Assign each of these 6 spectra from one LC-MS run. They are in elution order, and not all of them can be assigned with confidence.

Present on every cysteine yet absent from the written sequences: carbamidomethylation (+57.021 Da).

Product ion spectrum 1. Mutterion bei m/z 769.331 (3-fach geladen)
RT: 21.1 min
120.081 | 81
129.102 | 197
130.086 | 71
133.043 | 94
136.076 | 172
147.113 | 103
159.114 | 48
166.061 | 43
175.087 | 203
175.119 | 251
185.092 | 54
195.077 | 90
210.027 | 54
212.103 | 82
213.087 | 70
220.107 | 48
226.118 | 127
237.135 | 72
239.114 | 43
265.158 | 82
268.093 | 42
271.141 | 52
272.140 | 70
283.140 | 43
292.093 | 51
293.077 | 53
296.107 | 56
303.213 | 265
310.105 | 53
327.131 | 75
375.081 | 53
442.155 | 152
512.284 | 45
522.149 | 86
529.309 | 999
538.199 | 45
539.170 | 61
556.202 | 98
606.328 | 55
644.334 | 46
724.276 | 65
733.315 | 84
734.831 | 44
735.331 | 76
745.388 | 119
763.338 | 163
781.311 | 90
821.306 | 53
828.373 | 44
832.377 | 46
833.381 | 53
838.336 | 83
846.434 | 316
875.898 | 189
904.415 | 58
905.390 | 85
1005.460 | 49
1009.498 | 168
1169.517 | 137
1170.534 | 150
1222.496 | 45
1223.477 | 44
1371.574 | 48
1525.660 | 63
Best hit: NPDNDPQGPW[Oxidation]CYTTDPEKR [moderate]; NPDNDPQGP[Oxidation]WCYTTDPEKR [very low]
Peaks accounted for (best match): imm C(cam) = 133.043, imm Y = 136.076, y1 = 175.119, int(PD-CO) = 185.092, b2-NH3 = 195.077, b2 = 212.103, int(PD) = 213.087, int(PQ) = 226.118, y4²⁺ = 265.158, int(PQG) = 283.140, y2 = 303.213, b3-NH3 = 310.105, b3 = 327.131, int(PDND) = 442.155, y4-NH3 = 512.284, y4 = 529.309, b5-H2O = 538.199, b5-NH3 = 539.170, b5 = 556.202, y5 = 644.334, int(PW[Oxidation]CYT) = 724.276, y11²⁺ = 734.831, y11²⁺+i = 735.331, y6 = 745.388, y12²⁺ = 763.338, b7 = 781.311, b8-NH3 = 821.306, b8 = 838.336, y7 = 846.434, y14²⁺ = 875.898, y8 = 1009.498, y9 = 1169.517, y12 = 1525.660

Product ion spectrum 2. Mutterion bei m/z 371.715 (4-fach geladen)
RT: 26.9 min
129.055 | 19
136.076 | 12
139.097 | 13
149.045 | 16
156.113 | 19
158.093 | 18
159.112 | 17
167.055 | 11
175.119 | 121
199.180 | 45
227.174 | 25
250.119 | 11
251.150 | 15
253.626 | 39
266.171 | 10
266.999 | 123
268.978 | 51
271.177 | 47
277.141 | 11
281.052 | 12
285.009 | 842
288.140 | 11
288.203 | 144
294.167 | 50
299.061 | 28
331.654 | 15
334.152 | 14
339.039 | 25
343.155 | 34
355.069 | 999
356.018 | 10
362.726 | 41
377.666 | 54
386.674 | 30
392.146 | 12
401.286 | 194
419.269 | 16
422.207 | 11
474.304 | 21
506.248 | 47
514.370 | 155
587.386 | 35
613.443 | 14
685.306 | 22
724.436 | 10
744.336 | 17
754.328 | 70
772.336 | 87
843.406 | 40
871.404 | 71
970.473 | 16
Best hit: no reliable match

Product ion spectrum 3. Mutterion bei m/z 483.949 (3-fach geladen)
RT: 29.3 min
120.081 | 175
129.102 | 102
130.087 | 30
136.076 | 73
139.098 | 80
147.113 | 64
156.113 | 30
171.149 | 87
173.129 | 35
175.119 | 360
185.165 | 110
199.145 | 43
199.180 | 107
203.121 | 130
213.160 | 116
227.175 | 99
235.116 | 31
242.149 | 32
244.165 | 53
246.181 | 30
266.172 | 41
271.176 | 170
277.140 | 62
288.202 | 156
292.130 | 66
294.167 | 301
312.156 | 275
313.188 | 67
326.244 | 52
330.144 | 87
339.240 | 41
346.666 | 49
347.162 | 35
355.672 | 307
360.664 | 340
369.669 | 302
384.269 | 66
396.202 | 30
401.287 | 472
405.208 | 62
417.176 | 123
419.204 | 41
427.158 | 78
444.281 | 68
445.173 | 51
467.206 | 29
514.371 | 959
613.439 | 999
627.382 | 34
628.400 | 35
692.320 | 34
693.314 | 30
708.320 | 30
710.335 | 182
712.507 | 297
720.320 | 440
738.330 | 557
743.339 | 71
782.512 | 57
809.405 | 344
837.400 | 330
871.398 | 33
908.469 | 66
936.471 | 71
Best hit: RHPD[Dehydrated]YSVVLLLR [moderate]; RHPDYS[Dehydrated]VVLLLR [very low]
Peaks accounted for (best match): imm Y = 136.076, int(VV-CO) = 171.149, y1 = 175.119, int(VL-CO) = 185.165, int(VV) = 199.145, int(LL-CO) = 199.180, int(VL) = 213.160, int(LL) = 227.175, a2 = 266.172, y2-NH3 = 271.176, b2-NH3 = 277.140, y2 = 288.202, b2 = 294.167, int(VLL) = 326.244, b6-H2O²⁺ = 360.664, b6²⁺ = 369.669, y3 = 401.287, b7²⁺ = 419.204, int(PD[Dehydrated]YS) = 445.173, y4 = 514.371, y5 = 613.439, a6 = 710.335, y6 = 712.507, b6-H2O = 720.320, b6 = 738.330, y7-NH3 = 782.512, a7 = 809.405, b7 = 837.400, a8 = 908.469, b8 = 936.471

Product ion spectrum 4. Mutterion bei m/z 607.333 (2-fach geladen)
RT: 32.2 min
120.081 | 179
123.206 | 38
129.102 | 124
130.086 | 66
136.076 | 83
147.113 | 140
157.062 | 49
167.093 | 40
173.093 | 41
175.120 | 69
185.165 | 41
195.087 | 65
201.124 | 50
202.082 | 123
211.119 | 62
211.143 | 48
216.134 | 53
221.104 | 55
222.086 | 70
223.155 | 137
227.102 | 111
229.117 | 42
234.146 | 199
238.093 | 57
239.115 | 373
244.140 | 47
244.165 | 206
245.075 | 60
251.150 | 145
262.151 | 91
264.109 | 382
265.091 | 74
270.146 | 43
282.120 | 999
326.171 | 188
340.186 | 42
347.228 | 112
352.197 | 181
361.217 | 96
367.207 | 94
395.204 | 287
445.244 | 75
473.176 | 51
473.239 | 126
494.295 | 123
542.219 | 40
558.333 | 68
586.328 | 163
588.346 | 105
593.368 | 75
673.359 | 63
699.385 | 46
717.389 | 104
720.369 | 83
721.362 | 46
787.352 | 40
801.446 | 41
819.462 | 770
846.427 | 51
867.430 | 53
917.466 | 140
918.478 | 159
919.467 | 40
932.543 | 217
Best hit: [Carbamyl]-THLPEVFLSK [high]
PTMs: carbamylation on the N-terminus; Explained intensity: 62%
Peaks accounted for: imm F = 120.081, y1-H2O = 129.102, y1-NH3 = 130.086, y1 = 147.113, int(LS) = 201.124, int(LP) = 211.143, y2-H2O = 216.134, int(HL-CO) = 223.155, int(PE) = 227.102, int(EV) = 229.117, y2 = 234.146, int(HL) = 251.150, b2-H2O = 264.109, b2 = 282.120, int(PEV) = 326.171, int(LPE) = 340.186, y3 = 347.228, a3 = 367.207, b3 = 395.204, int(PEVF) = 473.239, y4 = 494.295, y5 = 593.368, int(PEVFLS) = 673.359, b6 = 720.369, y7-H2O = 801.446, y7 = 819.462, b7 = 867.430, y8 = 932.543

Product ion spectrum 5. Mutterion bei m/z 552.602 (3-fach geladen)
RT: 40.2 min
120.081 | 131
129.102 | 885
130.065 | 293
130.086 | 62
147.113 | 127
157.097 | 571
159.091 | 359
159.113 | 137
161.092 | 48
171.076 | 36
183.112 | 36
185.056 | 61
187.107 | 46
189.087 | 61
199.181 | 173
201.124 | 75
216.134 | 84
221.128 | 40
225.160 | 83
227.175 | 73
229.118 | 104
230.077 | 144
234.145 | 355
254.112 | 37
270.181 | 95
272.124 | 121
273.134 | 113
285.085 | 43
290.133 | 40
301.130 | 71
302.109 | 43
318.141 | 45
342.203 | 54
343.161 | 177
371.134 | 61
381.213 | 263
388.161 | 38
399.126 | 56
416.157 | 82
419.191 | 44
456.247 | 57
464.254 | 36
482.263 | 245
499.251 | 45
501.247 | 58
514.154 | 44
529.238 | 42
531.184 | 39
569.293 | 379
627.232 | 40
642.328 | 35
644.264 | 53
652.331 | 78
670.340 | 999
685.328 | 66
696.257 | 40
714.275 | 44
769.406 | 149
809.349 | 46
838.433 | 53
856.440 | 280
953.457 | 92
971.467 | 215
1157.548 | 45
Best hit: [Carbamyl]-LLDNWDSVTSTFSK [high]
PTMs: carbamylation on the N-terminus; Explained intensity: 82%
Peaks accounted for: imm F = 120.081, a1 = 129.102, y1-NH3 = 130.086, y1 = 147.113, b1 = 157.097, imm W = 159.091, int(SV-CO) = 159.113, int(TS-CO) = 161.092, int(TS-H2O) = 171.076, int(VT-H2O) = 183.112, int(SV) = 187.107, int(TS) = 189.087, int(VT) = 201.124, y2-H2O = 216.134, int(LD) = 229.118, int(DN) = 230.077, y2 = 234.145, b2 = 270.181, int(TST-H2O) = 272.124, int(NW-CO) = 273.134, int(TST) = 290.133, int(NW) = 301.130, int(LDN) = 343.161, y3 = 381.213, int(DNW) = 416.157, y4-H2O = 464.254, y4 = 482.263, b4 = 499.251, int(LDNW) = 529.238, int(DNWD) = 531.184, y5 = 569.293, y6-H2O = 652.331, y6 = 670.340, b5 = 685.328, y7 = 769.406, y8-H2O = 838.433, y8 = 856.440, y9-H2O = 953.457, y9 = 971.467, y10 = 1157.548

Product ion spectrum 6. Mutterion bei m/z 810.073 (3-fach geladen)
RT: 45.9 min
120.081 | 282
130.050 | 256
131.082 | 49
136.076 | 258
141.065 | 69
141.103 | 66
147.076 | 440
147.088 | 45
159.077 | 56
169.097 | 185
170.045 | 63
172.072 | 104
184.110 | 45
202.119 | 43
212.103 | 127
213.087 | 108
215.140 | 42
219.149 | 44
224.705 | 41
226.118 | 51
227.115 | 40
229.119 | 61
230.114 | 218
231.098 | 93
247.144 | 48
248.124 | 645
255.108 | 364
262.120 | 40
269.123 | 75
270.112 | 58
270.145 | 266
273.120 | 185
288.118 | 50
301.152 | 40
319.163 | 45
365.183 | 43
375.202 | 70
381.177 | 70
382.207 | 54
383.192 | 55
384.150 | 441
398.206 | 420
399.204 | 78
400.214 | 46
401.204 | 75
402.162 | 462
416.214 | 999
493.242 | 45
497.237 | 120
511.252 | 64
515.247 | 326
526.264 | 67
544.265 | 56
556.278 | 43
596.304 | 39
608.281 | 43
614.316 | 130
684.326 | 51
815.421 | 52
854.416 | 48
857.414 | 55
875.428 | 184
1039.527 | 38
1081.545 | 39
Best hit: [Carbamyl]-AGTELVNFLSYFVELGTQPATQ [high]
PTMs: carbamylation on the N-terminus; Explained intensity: 85%
Peaks accounted for: imm F = 120.081, y1-NH3 = 130.050, int(GT-CO) = 131.082, imm Y = 136.076, int(GT-H2O) = 141.065, int(PA-CO) = 141.103, y1 = 147.076, int(GT) = 159.077, int(PA) = 169.097, b2 = 172.072, int(FV-CO) = 219.149, int(QP) = 226.118, int(VE) = 229.119, y2-H2O = 230.114, y2-NH3 = 231.098, int(FV) = 247.144, y2 = 248.124, b3-H2O = 255.108, int(NF) = 262.120, int(PAT) = 270.145, b3 = 273.120, int(GTE) = 288.118, y3-H2O = 301.152, y3 = 319.163, int(NFL) = 375.202, b4-H2O = 384.150, y4-H2O = 398.206, int(GTEL) = 401.204, b4 = 402.162, y4 = 416.214, b5-H2O = 497.237, int(FLSY) = 511.252, b5 = 515.247, y5-H2O = 526.264, b6-H2O = 596.304, b6 = 614.316, y7-H2O = 684.326, y8 = 815.421, b8-H2O = 857.414, b8 = 875.428

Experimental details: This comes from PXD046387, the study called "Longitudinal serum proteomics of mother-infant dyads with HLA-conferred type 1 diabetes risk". Taxon: Homo sapiens. Conditions of this sample: material: serum; clinical group: HLA-conferred type 1 diabetes risk; time: time of delivery. Enzymatic digestion was performed using trypsin. Instrument = Q Exactive HF; fragmentation = HCD.